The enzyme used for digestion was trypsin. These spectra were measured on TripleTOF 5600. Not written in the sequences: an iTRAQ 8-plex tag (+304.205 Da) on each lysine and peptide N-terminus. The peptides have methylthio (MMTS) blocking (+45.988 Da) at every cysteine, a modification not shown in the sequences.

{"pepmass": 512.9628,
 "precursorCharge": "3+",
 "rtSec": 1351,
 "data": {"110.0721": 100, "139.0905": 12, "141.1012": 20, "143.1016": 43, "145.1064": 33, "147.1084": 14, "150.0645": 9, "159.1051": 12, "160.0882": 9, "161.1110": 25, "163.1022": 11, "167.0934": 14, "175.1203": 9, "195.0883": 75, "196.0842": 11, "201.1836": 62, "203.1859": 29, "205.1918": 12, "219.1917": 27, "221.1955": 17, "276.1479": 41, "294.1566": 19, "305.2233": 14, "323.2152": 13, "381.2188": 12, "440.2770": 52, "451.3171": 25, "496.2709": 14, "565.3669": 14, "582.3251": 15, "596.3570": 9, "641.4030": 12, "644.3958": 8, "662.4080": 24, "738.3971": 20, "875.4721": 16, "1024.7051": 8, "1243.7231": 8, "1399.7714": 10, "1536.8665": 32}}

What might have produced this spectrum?
  HGVYNPNK 0.95

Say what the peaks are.
451.32 → y(1) +K
565.37 → y(2) +N
662.41 → y(3) +P
381.22 → b(4)++
875.47 → b(5) +N
110.07 → imm H

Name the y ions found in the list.
y1, y2 and y3.

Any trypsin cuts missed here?
No, none.

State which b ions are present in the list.
b4 and b5.

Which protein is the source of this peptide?
Malate dehydrogenase, mitochondrial (MDH2, P40926), residues 158 to 165.